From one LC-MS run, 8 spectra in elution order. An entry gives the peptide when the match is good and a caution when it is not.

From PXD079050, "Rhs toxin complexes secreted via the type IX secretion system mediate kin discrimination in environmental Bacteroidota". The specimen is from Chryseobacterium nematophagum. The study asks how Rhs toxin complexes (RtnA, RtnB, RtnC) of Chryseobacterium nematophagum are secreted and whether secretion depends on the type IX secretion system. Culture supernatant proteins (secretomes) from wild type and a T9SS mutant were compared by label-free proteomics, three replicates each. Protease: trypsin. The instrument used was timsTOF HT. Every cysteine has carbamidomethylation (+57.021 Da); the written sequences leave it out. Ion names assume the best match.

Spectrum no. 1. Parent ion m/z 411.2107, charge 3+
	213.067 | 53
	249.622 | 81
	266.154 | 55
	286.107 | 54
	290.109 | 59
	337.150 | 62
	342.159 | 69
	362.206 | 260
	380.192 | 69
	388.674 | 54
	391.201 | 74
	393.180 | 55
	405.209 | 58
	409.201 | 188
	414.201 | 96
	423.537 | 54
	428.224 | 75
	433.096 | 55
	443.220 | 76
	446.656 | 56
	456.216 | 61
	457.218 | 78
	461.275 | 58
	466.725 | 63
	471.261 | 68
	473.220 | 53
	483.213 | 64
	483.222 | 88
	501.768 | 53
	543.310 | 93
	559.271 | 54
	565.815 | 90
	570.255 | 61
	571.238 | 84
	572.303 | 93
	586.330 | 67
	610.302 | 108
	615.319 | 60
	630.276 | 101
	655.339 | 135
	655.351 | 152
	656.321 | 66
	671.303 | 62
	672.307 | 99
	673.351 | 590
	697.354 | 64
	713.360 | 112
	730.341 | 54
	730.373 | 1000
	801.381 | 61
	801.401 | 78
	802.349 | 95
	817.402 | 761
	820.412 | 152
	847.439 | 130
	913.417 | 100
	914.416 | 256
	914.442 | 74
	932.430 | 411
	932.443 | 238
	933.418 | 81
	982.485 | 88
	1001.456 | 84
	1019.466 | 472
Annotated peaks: 362.206 y3; 405.209 prec-18^3+; 409.201 y8^2+; 461.275 y4; 466.725 y9^2+; 559.271 b6; 655.339 y6-18; 656.321 y6-17; 673.351 y6; 730.373 y7; 817.402 y8; 914.416 y9-18; 932.430 y9; 1001.456 y10-18; 1019.466 y10
Candidates, best first:
* IVSDSGET[Dehydrated]VNTK: 0.60
* IVSDSGE[Dehydrated]TVNTK: 0.30
Localization is not certain.

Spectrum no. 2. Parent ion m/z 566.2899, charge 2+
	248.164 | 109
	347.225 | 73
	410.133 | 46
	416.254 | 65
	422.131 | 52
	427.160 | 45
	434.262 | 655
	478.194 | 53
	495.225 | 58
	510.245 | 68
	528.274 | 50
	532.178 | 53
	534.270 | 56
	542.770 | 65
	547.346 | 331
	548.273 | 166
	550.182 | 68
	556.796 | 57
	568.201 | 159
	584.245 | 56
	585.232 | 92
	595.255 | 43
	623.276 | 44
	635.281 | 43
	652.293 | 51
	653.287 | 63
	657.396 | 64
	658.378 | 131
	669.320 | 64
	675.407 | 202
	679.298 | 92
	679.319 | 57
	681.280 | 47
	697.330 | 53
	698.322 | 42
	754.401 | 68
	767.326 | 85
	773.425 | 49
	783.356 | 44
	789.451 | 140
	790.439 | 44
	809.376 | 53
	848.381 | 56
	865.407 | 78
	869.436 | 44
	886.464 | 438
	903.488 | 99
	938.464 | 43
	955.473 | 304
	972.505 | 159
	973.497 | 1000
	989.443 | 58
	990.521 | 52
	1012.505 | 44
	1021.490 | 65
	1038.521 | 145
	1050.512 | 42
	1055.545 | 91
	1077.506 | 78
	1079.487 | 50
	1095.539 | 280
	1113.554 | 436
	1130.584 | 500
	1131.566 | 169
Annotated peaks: none
Candidates, best first: none found

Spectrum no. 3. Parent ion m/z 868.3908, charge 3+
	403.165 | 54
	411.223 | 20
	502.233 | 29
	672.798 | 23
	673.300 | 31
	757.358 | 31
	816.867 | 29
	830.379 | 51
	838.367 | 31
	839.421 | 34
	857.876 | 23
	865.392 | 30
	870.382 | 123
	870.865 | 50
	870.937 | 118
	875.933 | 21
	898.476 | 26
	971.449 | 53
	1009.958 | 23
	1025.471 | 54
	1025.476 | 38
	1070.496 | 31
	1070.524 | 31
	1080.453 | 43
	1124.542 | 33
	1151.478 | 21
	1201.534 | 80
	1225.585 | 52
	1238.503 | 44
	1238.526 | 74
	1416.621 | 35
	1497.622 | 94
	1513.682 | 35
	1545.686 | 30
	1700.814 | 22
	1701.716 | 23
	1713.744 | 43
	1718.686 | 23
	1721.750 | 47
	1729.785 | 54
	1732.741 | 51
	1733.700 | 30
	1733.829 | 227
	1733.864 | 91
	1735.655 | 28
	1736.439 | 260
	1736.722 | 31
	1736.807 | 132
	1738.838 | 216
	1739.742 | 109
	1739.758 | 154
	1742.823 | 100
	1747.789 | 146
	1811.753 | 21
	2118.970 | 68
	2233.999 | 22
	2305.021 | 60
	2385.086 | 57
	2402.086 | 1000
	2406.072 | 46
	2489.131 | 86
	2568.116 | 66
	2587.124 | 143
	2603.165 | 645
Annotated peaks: 672.798 y11^2+; 673.300 y11^2+ 13C; 757.358 y6; 816.867 b15^2+; 830.379 y22^3+; 971.449 y8; 1070.524 y9; 1201.534 y21^2+; 1701.716 y14; 2118.970 y18; 2233.999 y19; 2305.021 y20; 2385.086 y21-17; 2402.086 y21; 2489.131 y22; 2603.165 prec
Candidates, best first:
* NSPAN[Deamidated]TSTKDLENCVDVSEHQEK: 0.40
* NSPANTSTKDLEN[Deamidated]CVDVSEHQEK: 0.30
Localization is not certain.

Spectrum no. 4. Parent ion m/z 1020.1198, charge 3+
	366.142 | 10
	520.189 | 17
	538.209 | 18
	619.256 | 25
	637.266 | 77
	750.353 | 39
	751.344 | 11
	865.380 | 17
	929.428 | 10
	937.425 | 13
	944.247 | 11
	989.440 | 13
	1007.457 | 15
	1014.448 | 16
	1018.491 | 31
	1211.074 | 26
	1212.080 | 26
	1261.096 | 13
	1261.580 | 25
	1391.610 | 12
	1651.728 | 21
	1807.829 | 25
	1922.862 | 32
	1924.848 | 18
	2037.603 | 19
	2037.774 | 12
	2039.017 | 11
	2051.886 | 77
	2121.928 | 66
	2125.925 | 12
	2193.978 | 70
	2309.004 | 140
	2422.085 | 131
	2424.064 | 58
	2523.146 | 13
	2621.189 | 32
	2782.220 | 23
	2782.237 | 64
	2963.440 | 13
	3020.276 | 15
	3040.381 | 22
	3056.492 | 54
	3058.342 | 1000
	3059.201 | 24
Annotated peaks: 520.189 b4-18; 619.256 b5-18; 637.266 b5; 750.353 b6; 865.380 b7; 989.440 b9-18; 1007.457 b9; 1014.448 prec-17^3+; 1261.096 y24^2+; 1391.610 y26^2+; 1651.728 y15; 1807.829 y17; 1922.862 y18; 2051.886 y19; 2193.978 y21; 2309.004 y22; 2422.085 y23; 2782.220 y26; 3058.342 prec
Candidates, best first:
* FECTVIDAAQ[Deamidated]N[Deamidated]GVMDSSSRPNADDSTLR: 0.85
Formula: C123H196N36O51S2 | Bond coverage: 9 of 27 | Order not fixed by the main ion series: F1-E2, C3-T4, G12-V13, M14-R28

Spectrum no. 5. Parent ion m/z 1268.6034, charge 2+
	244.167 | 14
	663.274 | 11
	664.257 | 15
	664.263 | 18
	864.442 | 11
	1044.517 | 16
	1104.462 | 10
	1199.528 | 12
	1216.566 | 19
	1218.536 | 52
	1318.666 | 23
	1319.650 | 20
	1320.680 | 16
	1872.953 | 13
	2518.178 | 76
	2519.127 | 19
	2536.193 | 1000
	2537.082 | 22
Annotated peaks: 244.167 y2; 663.274 b6; 864.442 y8; 1044.517 y21^2+; 1104.462 b11; 1199.528 b12-18; 1318.666 y13; 1872.953 y19
Candidates, best first:
* TCSVNTPTGN[Deamidated]AIPTANAGADYTIPK isolated at M+1: 0.35
* TCSVN[Deamidated]TPTGNAIPTAN[Deamidated]AGADYTIPK: 0.20
* TCSVN[Deamidated]TPTGN[Deamidated]AIPTANAGADYTIPK: 0.15
* TCSVN[Deamidated]TPTGNAIPTANAGADYTIPK isolated at M+1: 0.10

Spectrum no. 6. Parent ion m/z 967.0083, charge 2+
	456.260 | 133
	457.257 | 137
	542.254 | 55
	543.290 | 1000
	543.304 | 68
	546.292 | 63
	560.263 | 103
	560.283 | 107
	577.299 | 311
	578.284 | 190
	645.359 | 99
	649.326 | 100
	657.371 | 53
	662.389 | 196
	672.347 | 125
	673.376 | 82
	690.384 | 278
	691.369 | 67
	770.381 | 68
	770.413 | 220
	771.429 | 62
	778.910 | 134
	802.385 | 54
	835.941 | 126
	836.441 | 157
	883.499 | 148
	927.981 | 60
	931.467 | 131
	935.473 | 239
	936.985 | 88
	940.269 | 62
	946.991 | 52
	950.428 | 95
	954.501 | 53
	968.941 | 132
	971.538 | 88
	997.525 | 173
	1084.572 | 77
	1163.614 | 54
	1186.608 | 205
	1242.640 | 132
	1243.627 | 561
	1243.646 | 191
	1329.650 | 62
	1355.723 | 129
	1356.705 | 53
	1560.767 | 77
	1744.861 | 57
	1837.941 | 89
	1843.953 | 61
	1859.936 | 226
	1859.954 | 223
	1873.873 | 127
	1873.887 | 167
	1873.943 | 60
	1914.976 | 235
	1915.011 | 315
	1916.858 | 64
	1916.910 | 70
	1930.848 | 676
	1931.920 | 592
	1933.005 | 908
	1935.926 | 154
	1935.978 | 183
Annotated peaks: 456.260 y4; 543.290 y5; 560.263 b5-17; 577.299 b5; 662.389 a6; 690.384 b6; 770.381 y15-18^2+; 770.413 y7; 835.941 y16^2+; 836.441 y16^2+ 13C; 883.499 y8; 935.473 b9; 1163.614 b11; 1186.608 y11; 1243.627 y12; 1356.705 y13; 1933.005 prec
Candidates, best first:
* VYISNIGTSN[Deamidated]INISPSPR: 0.70
* VYISN[Deamidated]IGTSNINISPSPR: 0.05
Localization is not certain.

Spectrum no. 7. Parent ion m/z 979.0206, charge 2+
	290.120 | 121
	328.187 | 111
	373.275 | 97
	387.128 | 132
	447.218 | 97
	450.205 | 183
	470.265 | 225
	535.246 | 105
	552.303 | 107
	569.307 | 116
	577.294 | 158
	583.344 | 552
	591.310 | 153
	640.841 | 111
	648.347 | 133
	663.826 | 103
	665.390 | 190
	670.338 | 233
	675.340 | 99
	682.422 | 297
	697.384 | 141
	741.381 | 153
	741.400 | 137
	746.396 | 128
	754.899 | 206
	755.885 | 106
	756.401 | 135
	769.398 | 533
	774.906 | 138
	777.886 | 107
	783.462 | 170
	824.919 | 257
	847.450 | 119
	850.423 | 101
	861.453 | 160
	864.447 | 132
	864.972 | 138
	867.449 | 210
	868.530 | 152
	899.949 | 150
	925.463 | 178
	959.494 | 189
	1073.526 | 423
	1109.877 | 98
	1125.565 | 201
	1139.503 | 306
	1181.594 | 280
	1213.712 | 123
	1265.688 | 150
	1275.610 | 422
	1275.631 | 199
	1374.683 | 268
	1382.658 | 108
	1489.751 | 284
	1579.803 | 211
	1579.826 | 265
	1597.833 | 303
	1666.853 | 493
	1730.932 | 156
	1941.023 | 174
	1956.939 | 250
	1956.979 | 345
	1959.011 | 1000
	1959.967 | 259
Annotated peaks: 447.218 y4; 470.265 b4; 583.344 b5; 665.390 b6-17; 682.422 b6; 783.462 b7; 864.972 y16^2+; 959.494 y9; 1073.526 y10; 1275.610 y12; 1374.683 y13; 1597.833 y15-18
Candidates, best first:
* DLLQLVTTNN[Deamidated]VNALENGK: 0.40
* DLLQLVTTNNVN[Deamidated]ALENGK: 0.35
* DLLQLVTTNNVNALEN[Deamidated]GK: 0.05
Localization is not certain.

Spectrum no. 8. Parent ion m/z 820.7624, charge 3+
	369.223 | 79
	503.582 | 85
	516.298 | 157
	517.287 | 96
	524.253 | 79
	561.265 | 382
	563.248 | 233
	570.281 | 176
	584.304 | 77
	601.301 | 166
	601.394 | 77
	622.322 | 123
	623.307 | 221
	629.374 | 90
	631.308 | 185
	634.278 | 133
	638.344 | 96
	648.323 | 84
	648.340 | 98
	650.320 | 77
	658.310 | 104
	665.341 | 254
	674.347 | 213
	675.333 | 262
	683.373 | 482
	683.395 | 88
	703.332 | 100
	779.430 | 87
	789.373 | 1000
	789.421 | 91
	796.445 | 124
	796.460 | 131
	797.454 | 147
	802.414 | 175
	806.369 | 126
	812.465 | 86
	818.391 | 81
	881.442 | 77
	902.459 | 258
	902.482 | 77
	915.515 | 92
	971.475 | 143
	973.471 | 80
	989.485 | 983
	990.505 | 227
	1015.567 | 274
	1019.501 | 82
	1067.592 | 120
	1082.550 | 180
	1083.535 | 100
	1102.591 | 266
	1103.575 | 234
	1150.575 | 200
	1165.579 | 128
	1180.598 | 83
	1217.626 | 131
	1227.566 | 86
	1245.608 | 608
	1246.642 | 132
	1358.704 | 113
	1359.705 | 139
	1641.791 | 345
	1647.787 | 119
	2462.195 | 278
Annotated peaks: 561.265 y5; 570.281 b5; 674.347 y6; 683.373 b6; 779.430 b7-17; 789.373 y7; 796.460 b7; 902.459 y8; 971.475 y9-18; 989.485 y9; 1082.550 b10; 1102.591 y10; 1165.579 y21-17^2+; 1217.626 a11; 1245.608 b11; 1358.704 b12; 1359.705 b12 13C; 1647.787 y15-17
Candidates, best first:
* LNVNELIN[Deamidated]GNYLISLDLDNGQK: 0.60
* LNVNELINGN[Deamidated]YLISLDLDNGQK: 0.30
Localization is not certain.